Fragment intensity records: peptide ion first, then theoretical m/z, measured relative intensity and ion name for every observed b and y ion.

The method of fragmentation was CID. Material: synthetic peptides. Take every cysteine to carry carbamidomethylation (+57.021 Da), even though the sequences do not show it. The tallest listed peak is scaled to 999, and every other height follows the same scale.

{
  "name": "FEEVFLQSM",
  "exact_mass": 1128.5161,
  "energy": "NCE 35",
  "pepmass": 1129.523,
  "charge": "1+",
  "masses": [365.149,406.161,478.233,505.229,625.301,652.298,724.370,765.382,853.412,893.440,980.472,982.455],
  "heights": [30,120,80,140,160,190,60,839,70,999,639,10],
  "ion": ["y3","b3","y4","b4","y5","b5","y6","b6","y7","b7","b8","y8"]
}

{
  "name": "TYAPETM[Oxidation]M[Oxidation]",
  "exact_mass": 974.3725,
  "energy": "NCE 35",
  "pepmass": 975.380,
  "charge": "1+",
  "masses": [313.089,414.136,640.232,663.298,711.269,810.334],
  "heights": [20,80,999,20,330,60],
  "ion": ["y2","y3","y5","b6","y6","b7"]
}

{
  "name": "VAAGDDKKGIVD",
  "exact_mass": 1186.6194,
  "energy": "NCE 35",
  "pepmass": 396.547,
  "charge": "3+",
  "masses": [171.113,330.208,387.721,414.198,445.235,473.746,509.264,527.798,529.225,544.783],
  "heights": [60,60,150,30,20,460,999,20,20,559],
  "ion": ["b2","y6^2+","y7^2+","b5","y8^2+","y9^2+","y10^2+","b11^2+","b6","y11^2+"]
}

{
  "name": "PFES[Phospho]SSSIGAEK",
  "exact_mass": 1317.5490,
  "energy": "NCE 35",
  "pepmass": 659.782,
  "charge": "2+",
  "masses": [245.128,276.155,374.171,389.701,404.214,517.298,537.721,604.330,611.255,628.201,691.362,778.394,945.392,1074.435],
  "heights": [40,10,40,10,60,20,20,30,999,30,30,50,30,20],
  "ion": ["b2","y2","b3","y8^2+","y4","y5","y10^2+","y6","y11^2+","b5","y7","y8","y9","y10"]
}

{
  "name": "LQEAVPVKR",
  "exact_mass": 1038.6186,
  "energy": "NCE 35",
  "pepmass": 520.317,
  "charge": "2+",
  "masses": [175.119,242.150,250.171,299.705,303.214,371.193,399.745,402.282,433.261,442.230,463.775,499.335,541.298,598.404,638.351,669.441,737.419,798.483,865.514],
  "heights": [50,260,20,10,30,120,90,20,30,230,170,829,70,230,10,390,10,999,30],
  "ion": ["y1","b2","y4^2+","y5^2+","y2","b3","y7^2+","y3","b8^2+","b4","y8^2+","y4","b5","y5","b6","y6","b7","y7","b8"]
}

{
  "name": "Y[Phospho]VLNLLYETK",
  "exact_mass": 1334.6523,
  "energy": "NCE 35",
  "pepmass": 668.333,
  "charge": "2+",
  "masses": [248.160,327.179,343.105,377.203,456.189,497.284,540.266,546.819,570.232,653.350,683.316,766.435,796.400,880.477,959.464,993.562,1088.506,1092.630,1189.554],
  "heights": [120,20,470,240,240,20,949,20,200,949,619,410,549,769,310,999,170,10,100],
  "ion": ["y2","y5^2+","b2","y3","b3","y8^2+","y4","y9^2+","b4","y5","b5","y6","b6","y7","b7","y8","b8","y9","b9"]
}

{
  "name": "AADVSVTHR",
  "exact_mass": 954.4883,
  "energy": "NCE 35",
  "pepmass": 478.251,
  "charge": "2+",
  "masses": [143.081,175.119,258.108,300.167,312.178,349.701,357.177,391.196,407.214,413.226,442.733,444.209,512.294,543.277,599.326,644.325,698.394,781.384,813.421],
  "heights": [40,60,410,30,160,210,80,20,619,390,210,90,260,30,999,50,160,50,190],
  "ion": ["b2","y1","b3","y5^2+","y2","y6^2+","b4","b8^2+","y7^2+","y3","y8^2+","b5","y4","b6","y5","b7","y6","b8","y7"]
}

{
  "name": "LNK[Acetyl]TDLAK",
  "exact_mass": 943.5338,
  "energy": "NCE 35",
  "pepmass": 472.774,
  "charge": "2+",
  "masses": [147.113,218.150,228.134,307.661,331.234,359.211,398.240,399.721,416.232,446.261,499.287,547.309,614.314,717.414,727.398,798.436,831.457],
  "heights": [90,140,300,10,370,140,460,20,490,230,50,729,220,999,100,140,260],
  "ion": ["y1","y2","b2","b5^2+","y3","y6^2+","b3","b7^2+","y7^2+","y4","b4","y5","b5","y6","b6","b7","y7"]
}

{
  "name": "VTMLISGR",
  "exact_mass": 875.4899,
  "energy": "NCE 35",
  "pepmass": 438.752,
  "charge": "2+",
  "masses": [201.123,232.140,319.172,332.164,338.694,389.218,432.257,445.248,545.341,558.332,645.364,676.381,777.429],
  "heights": [290,130,490,110,270,40,599,90,360,280,80,999,70],
  "ion": ["b2","y2","y3","b3","y6^2+","y7^2+","y4","b4","y5","b5","b6","y6","y7"]
}

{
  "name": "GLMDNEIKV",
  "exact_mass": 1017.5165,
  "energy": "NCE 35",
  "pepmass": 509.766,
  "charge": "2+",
  "masses": [171.113,246.181,302.153,359.265,417.180,424.713,451.226,481.255,488.308,531.223,602.351,660.266,717.378,773.350,848.418,901.445],
  "heights": [81,407,70,128,81,546,999,511,81,35,70,70,302,441,407,314],
  "ion": ["b2","y2","b3","y3","b4","y7^2+","b8^2+","y8^2+","y4","b5","y5","b6","y6","b7","y7","b8"]
}

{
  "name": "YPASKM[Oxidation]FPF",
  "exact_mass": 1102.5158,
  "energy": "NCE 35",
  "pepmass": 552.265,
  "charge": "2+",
  "masses": [166.086,261.123,263.139,274.147,332.160,386.689,410.207,419.193,421.199,422.207,469.726,470.733,685.338,694.323,772.370,841.391,843.407,938.444,940.460],
  "heights": [60,110,250,10,60,10,40,40,30,90,430,999,50,30,140,280,290,70,30],
  "ion": ["y1","b2","y2","b5^2+","b3","y6^2+","y3","b4","b7^2+","y7^2+","b8^2+","y8^2+","y5","b6","y6","b7","y7","b8","y8"]
}